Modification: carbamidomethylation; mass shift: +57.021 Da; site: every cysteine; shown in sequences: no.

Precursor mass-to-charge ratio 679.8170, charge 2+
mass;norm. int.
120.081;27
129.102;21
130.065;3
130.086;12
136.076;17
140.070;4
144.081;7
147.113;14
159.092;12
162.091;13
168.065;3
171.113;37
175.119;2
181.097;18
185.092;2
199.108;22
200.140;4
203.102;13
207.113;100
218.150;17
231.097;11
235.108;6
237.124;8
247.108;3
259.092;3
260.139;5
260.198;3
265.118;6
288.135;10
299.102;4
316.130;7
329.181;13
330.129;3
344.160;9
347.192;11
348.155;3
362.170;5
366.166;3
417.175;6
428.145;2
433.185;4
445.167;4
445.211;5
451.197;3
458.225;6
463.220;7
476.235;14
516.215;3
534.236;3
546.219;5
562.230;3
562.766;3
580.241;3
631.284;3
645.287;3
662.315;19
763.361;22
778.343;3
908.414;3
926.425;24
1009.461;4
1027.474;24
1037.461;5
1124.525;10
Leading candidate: SFPTYTWEEAK (almost certain)
PTMs: none
Precursor error: +0.3 ppm
Matched intensity: 87%
Protein: Oligoendopeptidase F, putative (TDE_2001, Q73L64)
Protein's organism: Treponema denticola
Neutral mass: 1357.619 Da
Order not fixed by the main ion series: S1-F2
Marked peaks:
  207.113 a2
  171.113 int. PT-CO
  120.081 imm F
  1027.474 y8
  926.425 y7
  199.108 int. PT
  763.361 y6
  129.102 y1-H2O
  662.315 y5
  181.097 int. PT-H2O
  136.076 imm Y
  218.150 y2
  476.235 y4
  147.113 y1
  329.181 y3-H2O
  159.092 imm W
  130.086 y1-NH3
  231.097 int. EE-CO
  347.192 y3
  1124.525 y9
  288.135 int. TW
  344.160 int. PTY-H2O
  237.124 int. TY-CO
  463.220 int. PTYT
  316.130 int. WE
  458.225 y4-H2O
  235.108 b2
  417.175 int. TWE
  265.118 int. TY
  546.219 int. TWEE
  362.170 int. PTY
  260.139 int. TW-CO
  200.140 y2-H2O
  433.185 int. YTW-H2O
  1009.461 y8-H2O
  330.129 int. EEA
  562.766 y9++
  778.343 int. PTYTWE
  580.241 int. YTWE
  348.155 int. TYT-H2O
  247.108 int. TY-H2O
  908.414 y7-H2O
  366.166 int. TYT
  259.092 int. EE
  645.287 y5-NH3
  451.197 int. YTW

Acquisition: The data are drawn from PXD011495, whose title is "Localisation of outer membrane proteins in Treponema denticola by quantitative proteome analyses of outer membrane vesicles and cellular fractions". The sample comes from Treponema denticola ATCC 35405. The protease here was trypsin. Instrument: Q Exactive.